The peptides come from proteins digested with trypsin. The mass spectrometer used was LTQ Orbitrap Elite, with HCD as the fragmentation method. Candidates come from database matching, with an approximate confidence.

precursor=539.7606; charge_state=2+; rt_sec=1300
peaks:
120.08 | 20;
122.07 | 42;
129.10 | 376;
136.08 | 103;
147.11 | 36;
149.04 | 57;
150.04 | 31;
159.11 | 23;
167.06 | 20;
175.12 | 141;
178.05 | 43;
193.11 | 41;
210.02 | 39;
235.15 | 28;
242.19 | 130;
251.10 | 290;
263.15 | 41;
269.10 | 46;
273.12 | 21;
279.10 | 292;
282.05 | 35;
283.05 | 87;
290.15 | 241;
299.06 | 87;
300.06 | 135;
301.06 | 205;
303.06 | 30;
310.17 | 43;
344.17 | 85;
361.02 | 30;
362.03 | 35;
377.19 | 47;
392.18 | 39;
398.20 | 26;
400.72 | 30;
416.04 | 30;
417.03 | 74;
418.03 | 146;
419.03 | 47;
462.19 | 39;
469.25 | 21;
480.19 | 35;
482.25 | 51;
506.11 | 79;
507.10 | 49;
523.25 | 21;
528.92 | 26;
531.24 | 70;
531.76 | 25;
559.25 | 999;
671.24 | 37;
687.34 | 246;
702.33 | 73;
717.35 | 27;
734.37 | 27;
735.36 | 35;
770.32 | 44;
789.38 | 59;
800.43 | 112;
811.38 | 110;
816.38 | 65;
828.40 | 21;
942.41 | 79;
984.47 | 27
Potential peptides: {"DYLKPGDDR": "99%"}
Modifications: none
Formula: C46H71N13O17
Theoretical neutral mass: 1077.5091 Da
Precursor error: -2.3 ppm
Intensity explained: 53%
Fragment assignments: imm Y 136.08, y1 175.12, int. LK 242.19, a2 251.10, y2-NH3 273.12, b2 279.10, y2 290.15, y6++ 344.17, b3 392.18, int. KPGD 398.20, y7++ 400.72, y4 462.19, y8++ 482.25, p-NH3++ 531.24, y5 559.25, y6 687.34, b7 789.38, y7 800.43